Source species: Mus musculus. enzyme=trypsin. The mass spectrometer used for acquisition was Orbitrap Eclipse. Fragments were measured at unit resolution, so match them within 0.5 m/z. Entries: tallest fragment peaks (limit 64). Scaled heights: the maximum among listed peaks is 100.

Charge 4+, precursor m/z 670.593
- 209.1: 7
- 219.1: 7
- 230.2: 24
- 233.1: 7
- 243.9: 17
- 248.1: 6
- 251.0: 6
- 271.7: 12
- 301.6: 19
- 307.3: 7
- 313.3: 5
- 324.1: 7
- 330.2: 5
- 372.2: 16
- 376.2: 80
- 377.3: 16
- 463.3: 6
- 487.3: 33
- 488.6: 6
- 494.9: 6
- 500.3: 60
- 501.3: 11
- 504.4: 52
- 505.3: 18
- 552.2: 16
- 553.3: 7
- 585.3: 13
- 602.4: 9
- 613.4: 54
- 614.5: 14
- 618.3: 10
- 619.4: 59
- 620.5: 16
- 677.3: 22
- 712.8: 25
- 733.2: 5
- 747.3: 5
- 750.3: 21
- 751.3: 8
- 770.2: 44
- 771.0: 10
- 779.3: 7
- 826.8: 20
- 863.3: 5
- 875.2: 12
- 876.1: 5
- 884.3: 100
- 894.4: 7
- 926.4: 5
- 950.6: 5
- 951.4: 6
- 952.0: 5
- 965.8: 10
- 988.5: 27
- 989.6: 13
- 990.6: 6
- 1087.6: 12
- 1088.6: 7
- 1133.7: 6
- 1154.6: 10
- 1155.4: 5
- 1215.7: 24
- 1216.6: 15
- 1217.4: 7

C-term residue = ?
K, lysine.

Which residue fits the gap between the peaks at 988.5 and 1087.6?
The distance between the peaks is 99.1, which fits the residue mass of valine (V), 99.1.

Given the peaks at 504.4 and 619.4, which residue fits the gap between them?
For a gap of 115.0, the match is aspartate (D), with residue mass 115.0.

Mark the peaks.
376.2 y1 +K(+229.16), 504.4 y2 +Q, 619.4 y3 +D, 750.3 y4 +M, 1154.6 y17(2+), 372.2 b2 +(+229.16)-AA, 500.3 b3 +Q, 613.4 b4 +L, 988.5 b7 +PYD, 1087.6 b8 +V, 1215.7 b9 +Q, 677.3 b10(2+) +H, 712.8 b11(2+) +A, 826.8 b13(2+) +DI, 884.3 b14(2+) +D, 965.8 b15(2+) +Y, 487.3 y2-17, 602.4 y3-17, 770.2 b12(2+) or y17(3+), 377.3 y1 M+1, 501.3 b3 M+1, 505.3 y2 M+1, 614.5 b4 M+1, 620.5 y3 M+1, 751.3 y4 M+1, 989.6 b7 M+1, 1216.6 b9 M+1

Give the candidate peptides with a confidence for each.
(+229.16)-AAQLPYDVQHADIDYMDQK(+229.16) [very high]